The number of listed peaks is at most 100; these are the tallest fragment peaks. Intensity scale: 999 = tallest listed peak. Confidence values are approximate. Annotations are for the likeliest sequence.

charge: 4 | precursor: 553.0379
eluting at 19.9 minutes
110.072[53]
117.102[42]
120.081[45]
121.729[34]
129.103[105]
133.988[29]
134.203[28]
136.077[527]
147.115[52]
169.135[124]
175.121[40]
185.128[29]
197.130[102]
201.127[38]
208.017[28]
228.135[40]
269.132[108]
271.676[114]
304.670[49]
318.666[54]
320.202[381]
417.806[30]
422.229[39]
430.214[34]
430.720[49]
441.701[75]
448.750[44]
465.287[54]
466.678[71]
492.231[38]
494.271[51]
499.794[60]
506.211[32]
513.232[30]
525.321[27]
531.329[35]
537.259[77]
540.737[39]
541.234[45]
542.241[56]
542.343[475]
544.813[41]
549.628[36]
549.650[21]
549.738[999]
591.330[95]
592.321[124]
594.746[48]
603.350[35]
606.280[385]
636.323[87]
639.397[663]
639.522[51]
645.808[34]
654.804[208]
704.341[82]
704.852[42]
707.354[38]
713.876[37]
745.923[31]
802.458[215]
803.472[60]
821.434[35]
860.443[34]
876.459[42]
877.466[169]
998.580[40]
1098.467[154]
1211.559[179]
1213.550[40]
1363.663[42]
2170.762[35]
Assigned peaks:
b9(2+) 549.738
y6 639.397
immonium Y 136.077
y5 542.343
b10(2+) 606.280
y6(2+) 320.202
y7 802.458
b11(2+) 654.804
b10 1211.559
b9 1098.467
int. PV-CO 169.135
y5(2+) 271.676
b4(2+) 269.132
int. PV 197.130
b5 636.323
b12(2+) 704.341
b4 537.259
b7(2+) 441.701
y9(2+) 499.794
b5(2+) 318.666
int. PPAAK 465.287
immonium H 110.072
b9-H2O(2+) 13C 541.234
y9 998.580
y1 175.121
b9-H2O(2+) 540.737
b3 422.229
b11-H2O(2+) 645.808
y5-NH3 525.321
Leading candidate: RQHDVMDTDLPVYPPAAKR
ID confidence: confident, 99%
Alternative assignments: nothing close
Modified residues: none
Chemical formula: C96H153N29O29S
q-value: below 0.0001
Neutral mass: 2208.122 Da
Stretches of unproven order: R1-H3, M6-D7, T8-D9, P15-K18

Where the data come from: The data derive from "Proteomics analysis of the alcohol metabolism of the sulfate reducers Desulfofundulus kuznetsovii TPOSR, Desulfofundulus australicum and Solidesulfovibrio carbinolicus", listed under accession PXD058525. Recorded for this sample: material: cells; genotype: wild type; treatment: electron donor: ethanol; dose: 20 mM; medium: sulfate basal medium with cobalt and vitamin B12; time: mid-exponential phase. Digest: trypsin. For these measurements the instrument was Orbitrap Exploris 480 and fragmentation was done by HCD.